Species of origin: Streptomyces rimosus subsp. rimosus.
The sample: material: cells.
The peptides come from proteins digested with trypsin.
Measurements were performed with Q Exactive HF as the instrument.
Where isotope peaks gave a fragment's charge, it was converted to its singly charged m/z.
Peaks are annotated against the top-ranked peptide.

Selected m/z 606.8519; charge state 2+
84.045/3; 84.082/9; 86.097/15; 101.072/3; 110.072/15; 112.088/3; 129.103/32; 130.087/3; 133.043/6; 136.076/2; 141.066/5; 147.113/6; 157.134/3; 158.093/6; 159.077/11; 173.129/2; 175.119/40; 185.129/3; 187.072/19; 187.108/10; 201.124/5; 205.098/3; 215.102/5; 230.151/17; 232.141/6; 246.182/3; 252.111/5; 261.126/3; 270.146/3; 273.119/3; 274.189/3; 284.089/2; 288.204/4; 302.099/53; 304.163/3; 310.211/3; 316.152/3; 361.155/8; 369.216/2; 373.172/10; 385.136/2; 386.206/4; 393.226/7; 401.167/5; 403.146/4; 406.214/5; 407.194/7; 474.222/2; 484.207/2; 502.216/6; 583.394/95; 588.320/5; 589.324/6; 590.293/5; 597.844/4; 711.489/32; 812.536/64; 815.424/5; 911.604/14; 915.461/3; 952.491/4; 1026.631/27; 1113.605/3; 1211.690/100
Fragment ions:
y1 +R	175.12
y2 +V	274.19
y5 +PLV	583.39
y6 +K	711.49
y7 +T	812.54
y8 +V	911.60
y9 +D	1026.63
b2 +GE	187.07
b3 +D	302.10
b4 +V	401.17
b5 +T	502.22
y1-NH3	158.09
b3-H2O	284.09
b5-H2O	484.21
a2	159.08
a4	373.17
a5	474.22
parent-H2O++	597.84
int(VT-CO)	173.13
int(DV-CO)	187.11
int(VT)	201.12
int(DV)	215.10
int(TK)	230.15
int(PLV)	310.21
int(DVT)	316.15
imm(E-H2O)	84.05
imm(K-NH3)	84.08
imm(L/I)	86.10
imm(R-NH3)	112.09
Best match: GEDVTKPLVVR
Probability correct: 0.99
Alternatives: none
Modifications: none
Chemical formula: C53H93N15O17
Precursor error: +1.5 ppm
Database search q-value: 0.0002
Protein match: Succinate--CoA ligase [ADP-forming] subunit beta (sucC, A0ABY3Z1Y8)
Position in protein: 341-351
Measured neutral mass: 1211.689 Da
Residues the ladder does not order: G1-E2, P7-V9